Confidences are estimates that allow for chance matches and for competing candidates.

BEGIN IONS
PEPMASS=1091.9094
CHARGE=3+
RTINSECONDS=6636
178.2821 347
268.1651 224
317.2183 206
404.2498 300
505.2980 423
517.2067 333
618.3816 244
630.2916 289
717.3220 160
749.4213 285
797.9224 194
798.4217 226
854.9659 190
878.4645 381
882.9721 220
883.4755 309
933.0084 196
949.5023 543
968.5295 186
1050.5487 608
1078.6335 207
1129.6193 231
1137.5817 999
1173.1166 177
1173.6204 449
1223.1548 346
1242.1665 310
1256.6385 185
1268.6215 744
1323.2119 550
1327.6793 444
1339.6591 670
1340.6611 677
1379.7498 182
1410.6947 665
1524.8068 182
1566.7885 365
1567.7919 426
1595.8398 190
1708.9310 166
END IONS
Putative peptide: GDLC[Carbamidomethyl]AISLVGNRAPVAIGVAAMSTAEMLTSGLK
Confidence: 99%
Mods: carbamidomethylation on C4
Molecular formula: C139H241N39O45S3
Monoisotopic mass: 3272.6931 Da
Mass error: +4.1 ppm
Matched intensity: 77%
Backbone bonds with an ion: 21 of 32
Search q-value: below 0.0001
From protein: Eukaryotic translation initiation factor 2D (EIF2D, P41214)
Position in protein: 130-162
Measured neutral mass: 3272.706 Da
Residues whose order the peaks leave open: G1-A5, L8-V9, G10-R12, P14-A16, G31-K33
What each peak is:
317.2183: y3
404.2498: y4
505.2980: y5
618.3816: y6
749.4213: y7
878.4645: y8
949.5023: y9
1050.5487: y10
1137.5817: y11
1268.6215: y12
1339.6591: y13
1410.6947: y14
1566.7885: y16
1173.1166: y24²⁺
517.2067: b5
630.2916: b6
717.3220: b7
1256.6385: b12
1327.6793: b13
797.9224: b16²⁺
882.9721: b18²⁺
268.1651: int. APV
798.4217: b16²⁺ isotope
883.4755: b18²⁺ isotope
1173.6204: y24²⁺ isotope
1340.6611: y13 isotope
1567.7919: y16 isotope

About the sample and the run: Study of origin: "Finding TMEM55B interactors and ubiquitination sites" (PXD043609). Sample organism: Homo sapiens. Conditions of this sample: strain: U2OS; material: cells; genotype: overexpression of TMEM55B-GFP; extract: GFP immunoprecipitation, gel bands. The protease used was trypsin. The peptide ions were fragmented by HCD; the mass spectrometer was Orbitrap Fusion Lumos.